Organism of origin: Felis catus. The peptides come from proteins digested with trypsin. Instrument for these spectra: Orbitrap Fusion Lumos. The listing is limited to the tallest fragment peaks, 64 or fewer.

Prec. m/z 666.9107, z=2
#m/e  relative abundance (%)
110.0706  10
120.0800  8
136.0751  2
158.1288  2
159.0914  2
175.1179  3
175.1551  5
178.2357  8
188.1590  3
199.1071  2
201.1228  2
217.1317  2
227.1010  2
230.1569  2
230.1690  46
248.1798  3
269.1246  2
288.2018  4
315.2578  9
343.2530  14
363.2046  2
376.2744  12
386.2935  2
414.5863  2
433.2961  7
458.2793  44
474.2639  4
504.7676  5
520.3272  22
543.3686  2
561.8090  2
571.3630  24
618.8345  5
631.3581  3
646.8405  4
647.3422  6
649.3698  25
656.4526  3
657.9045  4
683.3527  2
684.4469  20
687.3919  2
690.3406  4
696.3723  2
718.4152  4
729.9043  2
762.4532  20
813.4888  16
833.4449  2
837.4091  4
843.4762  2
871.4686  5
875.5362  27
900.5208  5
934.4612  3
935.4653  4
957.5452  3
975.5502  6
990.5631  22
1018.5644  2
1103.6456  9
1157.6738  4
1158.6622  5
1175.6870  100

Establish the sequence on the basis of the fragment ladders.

The precursor has m/z 666.9107 and charge 2+, which gives a neutral mass of 1331.807 Da.

y series, read from the C-terminus, starting from water plus a proton (19.018):
y1 376.2744: +357.2566 = K(+229.16)
y2 433.2961: +57.0217 = G
y3 520.3272: +87.0311 = S
y4 649.3698: +129.0426 = E
y5 762.4532: +113.0834 = L/I
y6 875.5362: +113.0830 = L/I
y7 990.5631: +115.0269 = D
Final y -> MH+: 342.25 = L/I with the terminal +229.16

Reading from the N-terminal end, the b series starts at a proton (1.007):
b1 343.2530: +342.2457 = L/I with the terminal +229.16
b2 458.2793: +115.0263 = D
b3 571.3630: +113.0837 = L/I
b4 684.4469: +113.0839 = L/I
b5 813.4888: +129.0419 = E
b6 900.5208: +87.0320 = S
b7 957.5452: +57.0244 = G
Last b ion to MH+ minus water: 357.26 = K(+229.16)

Peptide: (tmt)-LDLIESGK(tmt) | calculated mass: 1331.807 Da. Note that the steps do not separate L from I.

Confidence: secure
Fragment ions:
  230.1690 cleaved tag
  458.2793 b2
  875.5362 y6
  649.3698 y4
  571.3630 b3
  990.5631 y7
  520.3272 y3
  684.4469 b4
  762.4532 y5
  813.4888 b5
  343.2530 b1
  376.2744 y1
  315.2578 a1
  433.2961 y2
  900.5208 b6
  657.9045 precursor-18^2
  656.4526 a4
  957.5452 b7
  631.3581 y4-18
  543.3686 a3